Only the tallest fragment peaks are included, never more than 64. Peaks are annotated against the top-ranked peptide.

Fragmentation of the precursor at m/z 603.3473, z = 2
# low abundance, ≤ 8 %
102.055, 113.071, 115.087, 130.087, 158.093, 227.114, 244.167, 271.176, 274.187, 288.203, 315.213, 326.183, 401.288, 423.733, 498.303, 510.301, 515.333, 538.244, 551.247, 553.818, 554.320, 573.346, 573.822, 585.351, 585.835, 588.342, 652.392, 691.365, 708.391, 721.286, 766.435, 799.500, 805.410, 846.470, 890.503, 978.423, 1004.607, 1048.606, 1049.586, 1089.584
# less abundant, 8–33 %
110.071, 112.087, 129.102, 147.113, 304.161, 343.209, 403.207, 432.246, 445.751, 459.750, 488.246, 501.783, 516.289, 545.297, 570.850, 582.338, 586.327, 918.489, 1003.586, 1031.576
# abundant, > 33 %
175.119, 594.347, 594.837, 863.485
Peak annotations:
- y1 +R, 175.119
- y2 +I, 288.203
- y3 +L, 401.288
- y4 +N, 515.333
- y5 +H, 652.392
- y6 +N, 766.435
- y7 +P, 863.485
- y7^2+, 432.246
- y8^2+ +R, 510.301
- y9^2+ +S, 553.818
- b3 +VSR, 343.209
- b6 +PNH, 691.365
- b7 +N, 805.410
- b7^2+, 403.207
- b8 +L, 918.489
- b8^2+, 459.750
- b9 +I, 1031.576
- b9^2+, 516.289
- y1-NH3, 158.093
- y2-NH3, 271.176
- y4-NH3, 498.303
- y7-NH3, 846.470
- y7-NH3^2+, 423.733
- y8-NH3^2+, 501.783
- y9-NH3, 1089.584
- y9-NH3^2+, 545.297
- b3-NH3, 326.183
- a3, 315.213
- a8, 890.503
- a9, 1003.586
- precursor-H2O^2+, 594.347
- precursor-NH3^2+, 594.837
- imm H, 110.071
- imm R-NH3, 112.087
- y9^2+ 13C, 554.320
Rank 1: VSRPNHNLIR, 99%
Molecular formula: C51H88N20O14 | Calculated mass: 1204.6789 Da | Explained intensity: 74% | Bond coverage: 9 of 9 | From protein: Aminoglycoside phosphotransferase (Amuc_0729, B2UQ31) | Location: 344-353 | Taxon: Akkermansia muciniphila | Neutral mass: 1204.680 Da

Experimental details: The sample originates from Akkermansia muciniphila ATCC BAA-835. Experimental condition: strain: MucT (ATCC BAA-835); material: cells; medium: basal medium; treatment: vehicle control; time: 21 h. The proteins were cleaved with trypsin. Which instrument and fragmentation? Orbitrap Exploris 480 and HCD.